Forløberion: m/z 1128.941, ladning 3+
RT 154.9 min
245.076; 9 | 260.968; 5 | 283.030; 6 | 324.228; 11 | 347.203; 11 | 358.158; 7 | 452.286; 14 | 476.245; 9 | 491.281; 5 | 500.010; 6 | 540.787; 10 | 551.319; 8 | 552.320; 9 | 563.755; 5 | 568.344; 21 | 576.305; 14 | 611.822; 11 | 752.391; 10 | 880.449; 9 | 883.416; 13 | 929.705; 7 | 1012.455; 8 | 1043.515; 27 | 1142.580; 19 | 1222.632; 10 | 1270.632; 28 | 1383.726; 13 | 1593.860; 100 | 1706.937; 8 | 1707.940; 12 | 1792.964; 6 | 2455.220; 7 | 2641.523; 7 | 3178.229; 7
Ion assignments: 347.203 = y3, 476.245 = y4, 752.391 = y6, 880.449 = y7, 1043.515 = y8, 1142.580 = y9, 1270.632 = y10, 1383.726 = y11, 1593.860 = y13, 1706.937 = y14, 568.344 = b5, 1222.632 = b13, 551.319 = b5-NH3, 245.076 = int(DE), 324.228 = int(LPL), 358.158 = int(LDE), 452.286 = int(PLIQ), 1707.940 = y14+i
First choice: QLVNLPAGSAEAALDEVLPLIQVYQYLETAR
Assignment confidence: 90%
Could also be: none in contention
Modified residues: none; Chemical formula: C153H246N38O48; Theoretical neutral mass: 3383.7977 Da; From protein: Complement component 5 (c5, A0A671TKG8); Species: Sparus aurata; Residues the ladder does not order: Q1-L5, P6-A13, L14-V17, P19-L20, Y26-L27, T29-R31

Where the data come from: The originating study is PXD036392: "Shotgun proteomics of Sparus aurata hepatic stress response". The sample was prepared from Sparus aurata. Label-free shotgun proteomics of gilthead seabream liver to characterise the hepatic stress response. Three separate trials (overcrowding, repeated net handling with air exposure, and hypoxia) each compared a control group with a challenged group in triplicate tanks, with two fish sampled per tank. Experimental condition: material: liver; trial: net handling; time: 45 days. Digestion protease: trypsin. Instrument = Q Exactive.